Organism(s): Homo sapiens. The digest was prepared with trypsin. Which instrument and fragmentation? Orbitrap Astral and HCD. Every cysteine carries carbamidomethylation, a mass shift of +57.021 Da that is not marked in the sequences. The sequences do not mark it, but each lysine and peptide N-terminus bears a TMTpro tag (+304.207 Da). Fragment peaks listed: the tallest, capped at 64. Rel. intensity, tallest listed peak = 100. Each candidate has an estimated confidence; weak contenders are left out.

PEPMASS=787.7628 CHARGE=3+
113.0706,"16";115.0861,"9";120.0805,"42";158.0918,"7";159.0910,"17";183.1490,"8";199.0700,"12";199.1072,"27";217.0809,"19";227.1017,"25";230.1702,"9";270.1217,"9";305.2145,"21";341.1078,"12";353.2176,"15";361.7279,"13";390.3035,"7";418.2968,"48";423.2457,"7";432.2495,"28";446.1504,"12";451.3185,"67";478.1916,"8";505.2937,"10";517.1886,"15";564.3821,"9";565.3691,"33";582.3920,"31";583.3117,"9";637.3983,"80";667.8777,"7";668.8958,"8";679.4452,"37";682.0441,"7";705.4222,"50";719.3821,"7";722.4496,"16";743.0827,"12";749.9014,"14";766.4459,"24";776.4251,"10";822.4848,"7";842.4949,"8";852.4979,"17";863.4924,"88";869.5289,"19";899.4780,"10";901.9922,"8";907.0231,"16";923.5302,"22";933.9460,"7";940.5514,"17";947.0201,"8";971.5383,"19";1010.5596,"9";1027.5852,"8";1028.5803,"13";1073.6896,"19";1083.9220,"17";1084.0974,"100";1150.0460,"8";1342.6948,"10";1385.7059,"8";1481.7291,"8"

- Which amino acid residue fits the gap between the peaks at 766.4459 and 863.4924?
  It works out to 97.0465, which fits proline (P) (residue mass 97.0528).

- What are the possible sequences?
  LFR[Deamidated]FASENDLPEWK (90%)

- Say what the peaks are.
  immonium F 120.0805, immonium W 159.0910, internal SE-H2O 199.0700, internal PE-CO 199.1072, internal SE 217.0809, internal PE 227.1017, whole tag 305.2145, b_3-NH3++ 353.2176, b_3++ 361.7279, a_1 390.3035, b_1 418.2968, y_4-H2O++ 423.2457, y_4++ 432.2495, internal SEND 446.1504, y_1 451.3185, b_6-H2O++ 505.2937, b_2 565.3691, y_2 637.3983, b_3-NH3 705.4222, b_3 722.4496, b_10++ 749.9014, y_3 766.4459, b_4-NH3 852.4979, y_4 863.4924, b_5-NH3 923.5302, b_5 940.5514, b_6-NH3 1010.5596, b_6 1027.5852, b_9 1385.7059